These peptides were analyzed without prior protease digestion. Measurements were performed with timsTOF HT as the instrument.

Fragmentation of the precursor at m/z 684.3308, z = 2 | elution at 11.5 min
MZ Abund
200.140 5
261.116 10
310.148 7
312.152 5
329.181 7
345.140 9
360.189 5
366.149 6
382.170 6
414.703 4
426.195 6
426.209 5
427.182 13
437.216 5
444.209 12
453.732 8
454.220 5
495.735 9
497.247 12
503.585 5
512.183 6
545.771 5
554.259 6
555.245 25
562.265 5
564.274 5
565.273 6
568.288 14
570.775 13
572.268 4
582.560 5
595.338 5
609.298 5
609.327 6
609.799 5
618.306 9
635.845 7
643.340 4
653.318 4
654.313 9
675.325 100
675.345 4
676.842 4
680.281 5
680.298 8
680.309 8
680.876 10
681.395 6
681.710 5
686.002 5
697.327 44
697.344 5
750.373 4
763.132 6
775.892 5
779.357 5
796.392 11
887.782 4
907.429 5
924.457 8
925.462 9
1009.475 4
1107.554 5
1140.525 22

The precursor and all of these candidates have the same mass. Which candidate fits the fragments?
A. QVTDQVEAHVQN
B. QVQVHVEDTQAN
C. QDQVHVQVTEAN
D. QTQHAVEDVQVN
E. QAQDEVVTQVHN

A
Matching the b and y ions to the spectrum gives 14 for A, 3 for B, 1 for C, 2 for D and 3 for E.

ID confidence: confident
Marked peaks: {"a2": 200.140, "y2": 261.116, "b3-NH3": 312.152, "b3": 329.181, "internal-TDQ": 345.140, "y3": 360.189, "b4-H2O": 426.195, "b4-NH3": 427.182, "internal-VEAH": 437.216, "b4": 444.209, "y8-H2O++": 453.732, "y8-NH3++": 454.220, "b9-H2O++": 495.735, "y4": 497.247, "b10-NH3++": 545.771, "b5-H2O": 554.259, "b5-NH3": 555.245, "y10-NH3++": 562.265, "y5": 568.288, "y10++": 570.775, "b5": 572.268, "b11-H2O++": 609.298, "b11-NH3++": 609.799, "b11++": 618.306, "b6-H2O": 653.318, "b6-NH3": 654.313, "precursor-H2O++": 675.325, "y6-NH3": 680.298, "y6": 697.327, "y7-NH3": 779.357, "y7": 796.392, "y8-NH3": 907.429, "y8": 924.457, "y8 iso1": 925.462, "b10": 1107.554, "y10": 1140.525}